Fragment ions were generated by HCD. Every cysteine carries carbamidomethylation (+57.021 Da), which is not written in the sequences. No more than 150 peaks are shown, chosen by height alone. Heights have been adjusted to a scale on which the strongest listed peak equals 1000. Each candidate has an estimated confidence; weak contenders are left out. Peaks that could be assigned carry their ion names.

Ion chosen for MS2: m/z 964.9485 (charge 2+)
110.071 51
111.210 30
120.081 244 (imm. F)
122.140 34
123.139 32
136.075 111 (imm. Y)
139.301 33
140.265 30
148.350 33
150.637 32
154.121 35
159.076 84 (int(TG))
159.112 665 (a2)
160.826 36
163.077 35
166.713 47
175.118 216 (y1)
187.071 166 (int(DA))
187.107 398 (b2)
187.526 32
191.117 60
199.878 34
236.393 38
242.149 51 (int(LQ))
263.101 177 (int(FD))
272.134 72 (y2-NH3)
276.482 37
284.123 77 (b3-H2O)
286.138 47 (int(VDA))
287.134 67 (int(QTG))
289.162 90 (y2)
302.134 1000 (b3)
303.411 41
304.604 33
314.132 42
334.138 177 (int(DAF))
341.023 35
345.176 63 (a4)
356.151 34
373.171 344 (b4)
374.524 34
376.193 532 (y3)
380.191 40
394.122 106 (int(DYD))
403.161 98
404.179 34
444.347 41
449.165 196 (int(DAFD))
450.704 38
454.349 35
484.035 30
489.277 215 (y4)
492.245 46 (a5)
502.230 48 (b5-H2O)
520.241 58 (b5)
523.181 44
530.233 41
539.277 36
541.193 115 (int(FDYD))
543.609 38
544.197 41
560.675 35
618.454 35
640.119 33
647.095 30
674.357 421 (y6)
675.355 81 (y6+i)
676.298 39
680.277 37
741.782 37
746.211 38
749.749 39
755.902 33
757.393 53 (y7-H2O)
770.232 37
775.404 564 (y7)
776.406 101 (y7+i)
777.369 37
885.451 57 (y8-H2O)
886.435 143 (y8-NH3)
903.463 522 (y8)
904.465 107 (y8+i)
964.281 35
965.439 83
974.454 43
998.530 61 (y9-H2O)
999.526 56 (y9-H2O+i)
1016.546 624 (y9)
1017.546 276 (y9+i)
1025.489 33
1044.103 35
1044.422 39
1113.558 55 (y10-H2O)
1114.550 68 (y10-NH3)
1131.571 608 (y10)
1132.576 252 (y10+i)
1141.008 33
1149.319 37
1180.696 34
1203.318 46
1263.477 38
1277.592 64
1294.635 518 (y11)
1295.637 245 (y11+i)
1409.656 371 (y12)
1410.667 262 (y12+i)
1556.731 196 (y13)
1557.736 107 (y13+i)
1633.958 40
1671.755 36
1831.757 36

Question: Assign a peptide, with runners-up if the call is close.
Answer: SVDAFDYDLQTGQISNR
Conf.: firm
Not ruled out: none close

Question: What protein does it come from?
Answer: Regucalcin (RGN, Q15493), residues 174 to 190.